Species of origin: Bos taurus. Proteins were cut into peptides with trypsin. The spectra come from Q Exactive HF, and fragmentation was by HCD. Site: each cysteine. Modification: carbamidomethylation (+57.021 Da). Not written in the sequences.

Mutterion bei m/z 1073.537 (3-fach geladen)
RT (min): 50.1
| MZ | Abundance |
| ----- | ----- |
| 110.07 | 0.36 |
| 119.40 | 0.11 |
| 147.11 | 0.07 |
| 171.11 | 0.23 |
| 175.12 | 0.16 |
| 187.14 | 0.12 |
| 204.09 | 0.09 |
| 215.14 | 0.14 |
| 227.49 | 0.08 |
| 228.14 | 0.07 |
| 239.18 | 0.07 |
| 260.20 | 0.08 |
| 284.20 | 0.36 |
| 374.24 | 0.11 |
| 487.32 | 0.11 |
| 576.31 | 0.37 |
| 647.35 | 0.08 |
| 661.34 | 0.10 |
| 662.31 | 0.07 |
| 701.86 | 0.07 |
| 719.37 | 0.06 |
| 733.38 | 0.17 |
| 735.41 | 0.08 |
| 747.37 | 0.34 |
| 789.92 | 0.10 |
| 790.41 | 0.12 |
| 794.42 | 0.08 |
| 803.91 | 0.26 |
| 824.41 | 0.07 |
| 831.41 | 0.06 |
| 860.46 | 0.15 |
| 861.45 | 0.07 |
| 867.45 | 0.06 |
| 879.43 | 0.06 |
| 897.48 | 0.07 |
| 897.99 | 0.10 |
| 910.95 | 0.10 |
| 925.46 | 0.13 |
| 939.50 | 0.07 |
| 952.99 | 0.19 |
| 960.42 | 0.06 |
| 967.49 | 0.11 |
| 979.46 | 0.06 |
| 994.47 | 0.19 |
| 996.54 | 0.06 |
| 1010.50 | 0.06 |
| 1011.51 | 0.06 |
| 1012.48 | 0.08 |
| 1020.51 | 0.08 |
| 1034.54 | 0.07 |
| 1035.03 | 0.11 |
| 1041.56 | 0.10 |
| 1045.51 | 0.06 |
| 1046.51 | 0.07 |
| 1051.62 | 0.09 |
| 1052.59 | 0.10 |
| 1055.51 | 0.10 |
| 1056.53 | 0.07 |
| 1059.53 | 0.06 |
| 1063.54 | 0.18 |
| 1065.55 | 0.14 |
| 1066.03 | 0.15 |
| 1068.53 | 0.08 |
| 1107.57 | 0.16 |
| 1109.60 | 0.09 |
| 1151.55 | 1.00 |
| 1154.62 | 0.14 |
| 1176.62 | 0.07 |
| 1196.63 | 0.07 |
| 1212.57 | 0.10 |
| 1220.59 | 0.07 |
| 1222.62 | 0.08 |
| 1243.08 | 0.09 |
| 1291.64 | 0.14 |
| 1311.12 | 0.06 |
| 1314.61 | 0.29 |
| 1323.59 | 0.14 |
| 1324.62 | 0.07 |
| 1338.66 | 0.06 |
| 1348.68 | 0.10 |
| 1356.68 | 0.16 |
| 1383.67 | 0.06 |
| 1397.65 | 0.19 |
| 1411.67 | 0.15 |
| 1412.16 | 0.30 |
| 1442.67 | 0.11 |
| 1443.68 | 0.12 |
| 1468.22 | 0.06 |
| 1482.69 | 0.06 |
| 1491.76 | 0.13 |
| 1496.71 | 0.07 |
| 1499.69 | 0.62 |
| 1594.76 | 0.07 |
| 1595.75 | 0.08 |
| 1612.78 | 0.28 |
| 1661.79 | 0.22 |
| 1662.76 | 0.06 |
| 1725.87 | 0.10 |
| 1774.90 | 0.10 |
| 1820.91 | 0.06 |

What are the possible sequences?
#1 VALLGGSHGGFLSCHLIGQYPETYGACVVR	99%

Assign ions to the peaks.
175.12	y1
661.34	y6
824.41	y7
925.46	y8
1151.55	y10
1314.61	y11
1442.67	y12
1499.69	y13
1612.78	y14
1725.87	y15
1055.51	y18^2
1311.12	y23^2
1411.67	y26^2
1468.22	y27^2
171.11	b2
284.20	b3
735.41	b8
996.54	b11
1109.60	b12
1196.63	b13
1356.68	b14
747.37	b15^2
803.91	b16^2
860.46	b17^2
952.99	b19^2
1034.54	b20^2
1482.69	y13-NH3
1594.76	y14-H2O
1595.75	y14-NH3
1046.51	y18-H2O^2
1338.66	b14-H2O
228.14	int(LGG)
110.07	immonium H
1412.16	y26^2 13C
1443.68	y12 13C
Likely co-fragmented peptide: YAACNAVGQMATDFAPGFQK [z=2] - y1 147.11, y5 576.31, y6 647.35, y7 794.42, y9 1010.50, y11 1212.57, y13 1397.65